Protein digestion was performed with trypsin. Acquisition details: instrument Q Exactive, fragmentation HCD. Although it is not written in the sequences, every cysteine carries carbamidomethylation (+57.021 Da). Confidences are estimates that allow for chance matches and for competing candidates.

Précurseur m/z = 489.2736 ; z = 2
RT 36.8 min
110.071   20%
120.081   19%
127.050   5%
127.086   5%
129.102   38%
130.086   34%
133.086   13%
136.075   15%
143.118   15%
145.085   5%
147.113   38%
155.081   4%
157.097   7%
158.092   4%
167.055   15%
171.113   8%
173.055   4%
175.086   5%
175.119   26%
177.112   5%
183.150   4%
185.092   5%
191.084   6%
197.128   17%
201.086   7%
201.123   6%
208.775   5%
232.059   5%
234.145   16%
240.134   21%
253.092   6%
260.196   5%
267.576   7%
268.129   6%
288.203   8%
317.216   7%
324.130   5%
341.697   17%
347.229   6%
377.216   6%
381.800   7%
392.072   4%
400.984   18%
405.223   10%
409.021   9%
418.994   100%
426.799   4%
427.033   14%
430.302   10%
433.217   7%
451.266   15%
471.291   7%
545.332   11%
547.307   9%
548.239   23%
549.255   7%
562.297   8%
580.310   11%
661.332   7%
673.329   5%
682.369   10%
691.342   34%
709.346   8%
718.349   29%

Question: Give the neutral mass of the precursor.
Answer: The expression (m/z − 1.00728) × 2 evaluates to 976.533 Da.

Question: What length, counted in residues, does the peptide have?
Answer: It has 9 residues.

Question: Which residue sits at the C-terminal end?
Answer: The residue is lysine (K).

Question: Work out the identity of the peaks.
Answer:
| m/z | ion |
|---|---|
| 147.113 | y1 +K |
| 260.196 | y2 +L |
| 317.216 | y3 +G |
| 430.302 | y4 +L |
| 545.332 | y5 +D |
| 341.697 | y6++ +H |
| 377.216 | y7++ +A |
| 433.217 | b4 |
| 548.239 | b5 +D |
| 661.332 | b6 +L |
| 718.349 | b7 +G |
| 129.102 | y1-H2O |
| 130.086 | y1-NH3 |
| 197.128 | a2 |
| 405.223 | a4 |
| 324.130 | int AHD |
| 110.071 | immonium H |

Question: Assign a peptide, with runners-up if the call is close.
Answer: (pyro)-QIAHDLGLK [0.99]

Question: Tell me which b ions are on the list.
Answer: b4, b5, b6 and b7.